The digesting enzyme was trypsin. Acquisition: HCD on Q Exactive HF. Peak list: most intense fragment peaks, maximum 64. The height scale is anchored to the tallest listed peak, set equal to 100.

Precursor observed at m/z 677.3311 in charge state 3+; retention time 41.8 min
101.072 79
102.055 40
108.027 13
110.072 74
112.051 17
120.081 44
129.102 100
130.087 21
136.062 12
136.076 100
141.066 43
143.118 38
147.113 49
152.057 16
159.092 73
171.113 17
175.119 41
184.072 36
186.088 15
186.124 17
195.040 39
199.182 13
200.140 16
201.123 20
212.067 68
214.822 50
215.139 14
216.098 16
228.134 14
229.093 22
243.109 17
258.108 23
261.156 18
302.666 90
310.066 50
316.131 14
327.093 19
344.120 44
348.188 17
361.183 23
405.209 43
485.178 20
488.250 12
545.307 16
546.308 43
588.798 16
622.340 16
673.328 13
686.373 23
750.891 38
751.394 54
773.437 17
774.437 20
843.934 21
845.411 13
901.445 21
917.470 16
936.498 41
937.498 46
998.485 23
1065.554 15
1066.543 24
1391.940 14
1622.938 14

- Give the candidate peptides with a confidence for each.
  NNDWEQGIRPSNTLGSGGK 0.99

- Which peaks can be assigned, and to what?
  101.072 is Imm-Q, 102.055 is Imm-E, 129.102 is y1-H2O, 130.087 is y1-NH3, 147.113 is y1, 159.092 is Imm-W, 186.124 is y2-H2O, 212.067 is b2-NH3, 229.093 is b2, 261.156 is y3, 327.093 is b3-NH3, 344.120 is b3, 348.188 is y4, 405.209 is y5, 622.340 is y13++, 686.373 is y14++, 750.891 is y15++, 751.394 is y15++ 13C, 843.934 is y16++, 901.445 is y17++, 917.470 is y10

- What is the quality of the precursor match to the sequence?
  The calculated m/z comes out at 677.3277, for an error of +5.0 ppm.